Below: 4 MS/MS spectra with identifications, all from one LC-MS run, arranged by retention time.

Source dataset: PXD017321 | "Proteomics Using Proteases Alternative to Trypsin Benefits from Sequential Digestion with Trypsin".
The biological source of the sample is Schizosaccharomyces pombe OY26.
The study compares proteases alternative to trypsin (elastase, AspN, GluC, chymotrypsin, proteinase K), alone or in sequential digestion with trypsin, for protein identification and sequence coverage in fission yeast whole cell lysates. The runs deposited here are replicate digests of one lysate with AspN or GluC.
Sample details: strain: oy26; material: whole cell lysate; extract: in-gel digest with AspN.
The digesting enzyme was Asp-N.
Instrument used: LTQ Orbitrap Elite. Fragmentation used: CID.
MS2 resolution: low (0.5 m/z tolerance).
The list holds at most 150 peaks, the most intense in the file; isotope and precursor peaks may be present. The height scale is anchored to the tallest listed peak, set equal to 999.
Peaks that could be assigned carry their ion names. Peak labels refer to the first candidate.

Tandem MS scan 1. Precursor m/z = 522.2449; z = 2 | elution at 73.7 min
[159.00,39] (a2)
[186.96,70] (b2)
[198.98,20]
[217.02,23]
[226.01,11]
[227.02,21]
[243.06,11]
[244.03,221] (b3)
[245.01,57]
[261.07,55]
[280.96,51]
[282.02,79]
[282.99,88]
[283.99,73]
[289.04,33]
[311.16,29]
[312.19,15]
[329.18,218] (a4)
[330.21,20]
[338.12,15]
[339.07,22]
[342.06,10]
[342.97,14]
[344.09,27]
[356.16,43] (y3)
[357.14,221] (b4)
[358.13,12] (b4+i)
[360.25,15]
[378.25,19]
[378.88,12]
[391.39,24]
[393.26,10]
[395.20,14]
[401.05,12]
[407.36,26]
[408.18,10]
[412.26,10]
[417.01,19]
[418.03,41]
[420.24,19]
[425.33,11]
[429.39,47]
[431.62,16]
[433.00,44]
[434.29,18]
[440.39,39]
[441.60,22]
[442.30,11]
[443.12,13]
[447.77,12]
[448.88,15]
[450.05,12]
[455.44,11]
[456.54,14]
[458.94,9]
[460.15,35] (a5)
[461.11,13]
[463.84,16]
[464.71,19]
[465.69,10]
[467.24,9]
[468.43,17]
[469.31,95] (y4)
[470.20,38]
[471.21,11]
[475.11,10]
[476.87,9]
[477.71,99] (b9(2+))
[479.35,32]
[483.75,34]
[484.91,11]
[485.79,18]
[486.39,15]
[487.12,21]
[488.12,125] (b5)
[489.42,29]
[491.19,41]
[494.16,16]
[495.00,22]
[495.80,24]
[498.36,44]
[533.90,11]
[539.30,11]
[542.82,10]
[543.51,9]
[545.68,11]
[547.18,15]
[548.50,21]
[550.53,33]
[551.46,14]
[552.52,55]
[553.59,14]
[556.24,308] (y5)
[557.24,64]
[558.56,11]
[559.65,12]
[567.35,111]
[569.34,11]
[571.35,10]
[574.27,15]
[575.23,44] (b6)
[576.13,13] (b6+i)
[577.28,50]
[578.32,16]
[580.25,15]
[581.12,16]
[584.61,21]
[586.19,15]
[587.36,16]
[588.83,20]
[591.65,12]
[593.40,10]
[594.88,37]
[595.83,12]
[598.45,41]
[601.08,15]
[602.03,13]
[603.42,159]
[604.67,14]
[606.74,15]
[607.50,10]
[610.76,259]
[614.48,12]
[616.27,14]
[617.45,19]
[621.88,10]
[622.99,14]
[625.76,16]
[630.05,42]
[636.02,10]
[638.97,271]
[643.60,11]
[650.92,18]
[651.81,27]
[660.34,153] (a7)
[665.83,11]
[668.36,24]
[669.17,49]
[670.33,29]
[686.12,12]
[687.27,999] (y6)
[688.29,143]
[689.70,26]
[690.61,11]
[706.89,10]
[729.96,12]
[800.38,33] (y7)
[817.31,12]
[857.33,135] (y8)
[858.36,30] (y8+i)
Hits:
* DAGIMSIEHA (99%)
Mods: none; Mass error: -0.1 ppm; Intensity explained: 44%; Bond coverage: 7 of 9; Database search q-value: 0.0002; Measured neutral mass: 1042.475 Da

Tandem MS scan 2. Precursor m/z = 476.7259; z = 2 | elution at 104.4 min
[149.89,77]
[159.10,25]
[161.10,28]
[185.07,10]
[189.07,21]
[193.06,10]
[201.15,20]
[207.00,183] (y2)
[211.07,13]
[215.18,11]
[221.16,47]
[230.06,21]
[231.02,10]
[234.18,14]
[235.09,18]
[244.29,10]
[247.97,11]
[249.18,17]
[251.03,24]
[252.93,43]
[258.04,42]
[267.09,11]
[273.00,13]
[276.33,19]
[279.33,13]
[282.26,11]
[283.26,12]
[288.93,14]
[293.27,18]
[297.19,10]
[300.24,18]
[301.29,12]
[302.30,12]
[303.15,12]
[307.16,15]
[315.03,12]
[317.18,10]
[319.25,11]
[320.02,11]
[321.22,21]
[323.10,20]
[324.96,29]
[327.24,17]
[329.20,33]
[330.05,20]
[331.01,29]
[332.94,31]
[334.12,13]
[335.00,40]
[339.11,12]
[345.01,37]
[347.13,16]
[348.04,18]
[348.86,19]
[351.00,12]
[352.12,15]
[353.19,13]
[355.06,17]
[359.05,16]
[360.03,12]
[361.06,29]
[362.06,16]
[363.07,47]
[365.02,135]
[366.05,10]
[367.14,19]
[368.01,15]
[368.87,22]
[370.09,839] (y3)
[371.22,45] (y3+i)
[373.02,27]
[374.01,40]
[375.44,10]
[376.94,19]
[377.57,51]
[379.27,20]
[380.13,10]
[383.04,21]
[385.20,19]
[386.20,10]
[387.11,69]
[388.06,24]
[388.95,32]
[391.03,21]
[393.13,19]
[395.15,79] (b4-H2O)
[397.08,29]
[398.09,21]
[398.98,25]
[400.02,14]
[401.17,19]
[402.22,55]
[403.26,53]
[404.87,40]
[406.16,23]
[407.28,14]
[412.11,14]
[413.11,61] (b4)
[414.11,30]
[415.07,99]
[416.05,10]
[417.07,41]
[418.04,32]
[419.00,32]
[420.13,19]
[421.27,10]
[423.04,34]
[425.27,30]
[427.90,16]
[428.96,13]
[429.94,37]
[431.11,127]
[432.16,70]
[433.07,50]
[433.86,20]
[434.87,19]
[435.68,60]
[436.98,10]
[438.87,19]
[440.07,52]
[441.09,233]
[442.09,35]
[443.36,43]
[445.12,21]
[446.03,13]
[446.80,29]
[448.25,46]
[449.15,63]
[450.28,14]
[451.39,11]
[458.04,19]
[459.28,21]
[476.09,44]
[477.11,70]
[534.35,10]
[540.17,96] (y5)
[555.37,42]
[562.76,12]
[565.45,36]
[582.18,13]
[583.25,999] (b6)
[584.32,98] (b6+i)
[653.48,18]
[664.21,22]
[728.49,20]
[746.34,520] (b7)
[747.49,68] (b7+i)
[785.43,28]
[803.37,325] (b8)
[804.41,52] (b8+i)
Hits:
* DPSIGIYGM (99%)
Mods: none; Mass error: +0.1 ppm; Intensity explained: 47%; Bond coverage: 4 of 8; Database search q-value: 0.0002; Measured neutral mass: 951.437 Da

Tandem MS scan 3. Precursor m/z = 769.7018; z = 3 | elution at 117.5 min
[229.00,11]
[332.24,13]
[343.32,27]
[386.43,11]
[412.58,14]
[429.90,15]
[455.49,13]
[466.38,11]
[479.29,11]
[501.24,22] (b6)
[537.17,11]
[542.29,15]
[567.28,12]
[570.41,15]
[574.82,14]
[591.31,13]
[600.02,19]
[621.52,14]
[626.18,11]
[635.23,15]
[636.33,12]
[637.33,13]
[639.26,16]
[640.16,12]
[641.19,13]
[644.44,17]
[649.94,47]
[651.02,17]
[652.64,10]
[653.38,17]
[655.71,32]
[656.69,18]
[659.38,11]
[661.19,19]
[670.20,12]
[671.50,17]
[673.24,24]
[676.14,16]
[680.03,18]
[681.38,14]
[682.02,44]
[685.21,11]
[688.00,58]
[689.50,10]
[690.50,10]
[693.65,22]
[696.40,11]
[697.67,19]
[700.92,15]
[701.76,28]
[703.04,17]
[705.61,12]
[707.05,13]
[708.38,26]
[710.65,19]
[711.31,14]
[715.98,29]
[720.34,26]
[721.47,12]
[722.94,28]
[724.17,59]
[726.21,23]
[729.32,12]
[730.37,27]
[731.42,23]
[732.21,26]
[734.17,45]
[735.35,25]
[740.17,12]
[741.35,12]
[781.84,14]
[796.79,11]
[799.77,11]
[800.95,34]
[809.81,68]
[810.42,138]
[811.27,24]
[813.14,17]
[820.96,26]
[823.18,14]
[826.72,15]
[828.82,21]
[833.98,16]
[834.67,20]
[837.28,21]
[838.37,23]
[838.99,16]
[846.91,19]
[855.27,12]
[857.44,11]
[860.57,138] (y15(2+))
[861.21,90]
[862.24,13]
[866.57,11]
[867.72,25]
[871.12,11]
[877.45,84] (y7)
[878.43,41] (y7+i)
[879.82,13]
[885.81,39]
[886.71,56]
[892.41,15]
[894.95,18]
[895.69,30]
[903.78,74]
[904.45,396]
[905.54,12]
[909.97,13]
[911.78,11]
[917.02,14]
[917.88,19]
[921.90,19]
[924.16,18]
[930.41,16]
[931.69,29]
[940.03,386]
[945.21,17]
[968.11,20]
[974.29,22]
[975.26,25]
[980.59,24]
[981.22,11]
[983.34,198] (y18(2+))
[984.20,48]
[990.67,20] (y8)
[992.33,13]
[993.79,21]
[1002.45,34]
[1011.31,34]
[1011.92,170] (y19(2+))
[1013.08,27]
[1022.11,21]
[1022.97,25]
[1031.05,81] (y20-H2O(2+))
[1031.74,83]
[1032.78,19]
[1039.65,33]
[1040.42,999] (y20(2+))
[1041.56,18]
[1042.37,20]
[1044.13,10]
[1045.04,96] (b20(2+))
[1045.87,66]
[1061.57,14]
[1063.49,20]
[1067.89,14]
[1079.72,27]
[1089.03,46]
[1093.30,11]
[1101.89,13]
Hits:
* DLGGSASTGDFTHAILERMESL (99%)
Mods: none; Mass error: -0.6 ppm; Intensity explained: 32%; Bond coverage: 8 of 21; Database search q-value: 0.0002; Measured neutral mass: 2306.084 Da

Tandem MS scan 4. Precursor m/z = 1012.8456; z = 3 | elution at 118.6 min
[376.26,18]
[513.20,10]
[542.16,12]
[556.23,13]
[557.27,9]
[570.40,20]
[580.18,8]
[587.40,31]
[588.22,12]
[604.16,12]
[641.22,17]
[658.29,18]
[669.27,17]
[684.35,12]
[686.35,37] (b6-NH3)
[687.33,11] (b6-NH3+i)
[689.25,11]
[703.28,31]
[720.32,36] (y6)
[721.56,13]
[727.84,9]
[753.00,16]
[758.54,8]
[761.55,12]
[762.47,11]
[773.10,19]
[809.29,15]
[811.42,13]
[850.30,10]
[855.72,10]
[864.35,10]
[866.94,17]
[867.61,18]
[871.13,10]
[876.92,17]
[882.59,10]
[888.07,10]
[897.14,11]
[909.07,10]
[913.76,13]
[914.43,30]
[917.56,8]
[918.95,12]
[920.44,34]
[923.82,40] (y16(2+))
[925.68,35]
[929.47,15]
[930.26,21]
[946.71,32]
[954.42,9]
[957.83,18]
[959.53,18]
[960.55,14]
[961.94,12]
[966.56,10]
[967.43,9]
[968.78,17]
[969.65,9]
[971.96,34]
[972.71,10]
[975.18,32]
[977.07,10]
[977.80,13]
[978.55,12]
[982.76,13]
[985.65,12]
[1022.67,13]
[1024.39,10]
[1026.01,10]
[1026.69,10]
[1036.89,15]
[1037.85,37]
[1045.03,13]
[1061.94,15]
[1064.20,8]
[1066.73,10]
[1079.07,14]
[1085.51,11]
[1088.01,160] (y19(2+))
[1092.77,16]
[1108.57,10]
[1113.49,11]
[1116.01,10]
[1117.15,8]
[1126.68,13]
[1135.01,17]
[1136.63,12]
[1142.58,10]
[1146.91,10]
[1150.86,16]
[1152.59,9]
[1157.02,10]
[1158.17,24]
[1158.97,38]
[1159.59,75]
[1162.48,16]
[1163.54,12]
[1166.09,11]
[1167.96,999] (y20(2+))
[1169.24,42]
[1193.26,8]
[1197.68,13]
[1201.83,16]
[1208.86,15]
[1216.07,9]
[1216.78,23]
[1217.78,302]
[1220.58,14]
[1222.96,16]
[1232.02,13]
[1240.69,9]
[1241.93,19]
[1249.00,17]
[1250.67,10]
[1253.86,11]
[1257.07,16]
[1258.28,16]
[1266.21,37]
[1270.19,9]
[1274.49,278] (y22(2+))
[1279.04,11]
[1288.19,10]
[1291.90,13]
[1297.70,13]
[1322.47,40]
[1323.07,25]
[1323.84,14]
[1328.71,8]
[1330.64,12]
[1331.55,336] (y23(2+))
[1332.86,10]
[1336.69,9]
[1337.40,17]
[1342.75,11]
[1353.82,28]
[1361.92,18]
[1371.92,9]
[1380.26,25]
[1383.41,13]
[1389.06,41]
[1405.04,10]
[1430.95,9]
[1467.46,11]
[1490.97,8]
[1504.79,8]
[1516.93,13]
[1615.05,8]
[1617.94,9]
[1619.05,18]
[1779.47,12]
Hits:
* DFLNNVC[Carbamidomethyl]TNIIDLTSKKQLVYYGGNF (90%)
Mods: carbamidomethylation on C7; Mass error: +2.9 ppm; Intensity explained: 43%; Bond coverage: 6 of 25; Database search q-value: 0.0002; Measured neutral mass: 3035.515 Da